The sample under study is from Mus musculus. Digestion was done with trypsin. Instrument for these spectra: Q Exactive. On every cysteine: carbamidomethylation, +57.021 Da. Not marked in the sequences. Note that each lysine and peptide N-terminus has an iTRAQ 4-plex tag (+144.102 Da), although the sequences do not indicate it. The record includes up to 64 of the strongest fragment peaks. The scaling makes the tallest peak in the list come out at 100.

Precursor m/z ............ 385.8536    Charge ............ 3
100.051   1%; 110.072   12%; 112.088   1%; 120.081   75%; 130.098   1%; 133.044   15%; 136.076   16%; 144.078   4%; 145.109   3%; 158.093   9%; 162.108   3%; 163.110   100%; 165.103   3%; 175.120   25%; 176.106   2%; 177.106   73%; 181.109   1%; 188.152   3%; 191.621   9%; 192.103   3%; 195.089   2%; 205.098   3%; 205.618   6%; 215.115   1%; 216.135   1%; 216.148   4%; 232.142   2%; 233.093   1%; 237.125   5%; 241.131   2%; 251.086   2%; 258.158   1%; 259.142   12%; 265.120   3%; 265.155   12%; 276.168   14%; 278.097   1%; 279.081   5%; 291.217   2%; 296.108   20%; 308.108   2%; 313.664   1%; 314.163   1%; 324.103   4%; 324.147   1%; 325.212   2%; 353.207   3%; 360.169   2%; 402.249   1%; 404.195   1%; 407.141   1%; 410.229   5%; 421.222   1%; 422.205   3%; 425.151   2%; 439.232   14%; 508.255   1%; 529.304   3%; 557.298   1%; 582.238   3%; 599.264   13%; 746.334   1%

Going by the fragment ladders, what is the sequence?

From precursor m/z 385.8536 and charge 3+, the neutral mass comes to 1154.539 Da.

Series: y; read from: C-terminus; start: water plus a proton (19.018):
y1 175.120: +156.102 = R
y2 276.168: +101.048 = T
y3 439.232: +163.064 = Y
y4 599.264: +160.032 = C(+57.02)
y5 746.334: +147.070 = F
Going from the last y ion to the whole peptide (MH+): 409.21 = a gap that may be H + Q, after taking off the terminal +144.10 (this step gives no order)

b fragments, read from the N-terminus, starting with one proton (1.007):
b1 216.148: +215.141 = A with the terminal +144.10
b2 353.207: +137.059 = H
b3 410.229: +57.022 = G
b4 557.298: +147.069 = F

The matched peptide is AHGFCYTR, calculated mass 1154.541 Da.

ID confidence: 0.99
Fragment assignments: 120.081 immonium F, 177.106 b2 2+, 175.120 y1, 296.108 internal CY-CO, 136.076 immonium Y, 133.044 immonium C(cam), 439.232 y3, 276.168 y2, 599.264 y4, 259.142 y2-NH3, 110.072 immonium H, 158.093 y1-NH3, 205.618 b3 2+, 410.229 b3, 237.125 internal YT-CO, 216.148 b1, 324.103 internal CY, 353.207 b2, 265.120 internal YT, 422.205 y3-NH3, 145.109 intact tag, 582.238 y4-NH3, 205.098 internal GF, 529.304 a4, 188.152 a1, 325.212 a2, 195.089 internal HG, 425.151 internal CYT, 308.108 internal FC, 112.088 immonium R-NH3, 557.298 b4, 746.334 y5, 421.222 y3-H2O, 407.141 internal CYT-H2O, 258.158 y2-H2O